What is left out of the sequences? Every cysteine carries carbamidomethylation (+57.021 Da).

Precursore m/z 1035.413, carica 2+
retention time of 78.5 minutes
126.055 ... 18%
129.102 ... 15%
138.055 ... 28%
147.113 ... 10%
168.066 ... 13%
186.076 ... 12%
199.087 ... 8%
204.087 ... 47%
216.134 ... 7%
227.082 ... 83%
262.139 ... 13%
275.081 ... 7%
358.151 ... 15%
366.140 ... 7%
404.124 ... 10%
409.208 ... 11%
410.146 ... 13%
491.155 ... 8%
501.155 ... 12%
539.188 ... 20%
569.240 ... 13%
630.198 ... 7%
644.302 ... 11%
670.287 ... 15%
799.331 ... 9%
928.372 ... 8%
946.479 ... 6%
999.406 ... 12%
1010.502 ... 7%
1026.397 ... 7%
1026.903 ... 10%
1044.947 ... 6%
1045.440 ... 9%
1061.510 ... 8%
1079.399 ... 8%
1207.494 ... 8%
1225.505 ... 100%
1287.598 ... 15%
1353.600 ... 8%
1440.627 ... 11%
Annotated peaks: -
Best match: no confident match
Measured neutral mass: 2068.811 Da

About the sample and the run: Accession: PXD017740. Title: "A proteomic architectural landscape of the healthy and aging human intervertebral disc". Taxon: Homo sapiens. Sample conditions: material: intervertebral disc; extract: 4M guanidine hydrochloride extract, tryptic peptides; fraction: high pH reversed-phase fraction 2. The protease here was trypsin. Run on Orbitrap Fusion Lumos, fragmented with HCD.